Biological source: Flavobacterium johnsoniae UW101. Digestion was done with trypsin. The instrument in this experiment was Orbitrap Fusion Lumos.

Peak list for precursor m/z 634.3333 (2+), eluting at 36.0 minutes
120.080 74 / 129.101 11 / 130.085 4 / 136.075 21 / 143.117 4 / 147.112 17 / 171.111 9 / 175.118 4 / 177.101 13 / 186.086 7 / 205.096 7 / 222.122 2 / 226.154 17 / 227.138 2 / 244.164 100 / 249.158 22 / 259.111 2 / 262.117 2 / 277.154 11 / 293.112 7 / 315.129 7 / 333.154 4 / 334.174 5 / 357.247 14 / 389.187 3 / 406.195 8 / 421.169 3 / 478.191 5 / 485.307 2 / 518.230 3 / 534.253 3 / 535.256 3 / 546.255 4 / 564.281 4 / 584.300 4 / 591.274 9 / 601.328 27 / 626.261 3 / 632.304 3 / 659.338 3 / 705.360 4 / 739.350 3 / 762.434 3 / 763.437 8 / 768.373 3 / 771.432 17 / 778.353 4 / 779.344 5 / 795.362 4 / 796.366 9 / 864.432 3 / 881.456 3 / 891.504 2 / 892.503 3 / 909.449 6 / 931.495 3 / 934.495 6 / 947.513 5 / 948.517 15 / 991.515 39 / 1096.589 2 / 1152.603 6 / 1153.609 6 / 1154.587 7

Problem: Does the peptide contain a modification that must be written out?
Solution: Negative.

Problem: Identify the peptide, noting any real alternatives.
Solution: LYGYGLPSLER
Confidence: 99%

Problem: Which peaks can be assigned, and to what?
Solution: [(136.075, "immonium Y"), (175.118, "y1"), (249.158, "a2"), (277.154, "b2"), (334.174, "b3"), (584.300, "y5-NH3"), (601.328, "y5"), (771.432, "y7"), (934.495, "y8"), (991.515, "y9"), (1154.587, "y10")]

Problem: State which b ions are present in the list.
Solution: b2 and b3.

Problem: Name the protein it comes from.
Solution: Peptidase subfamily S8A (Fjoh_2639, A5FGK5), residues 617 to 627.

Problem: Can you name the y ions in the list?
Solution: y1, y5, y7, y8, y9 and y10.

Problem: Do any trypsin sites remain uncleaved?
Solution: None were missed.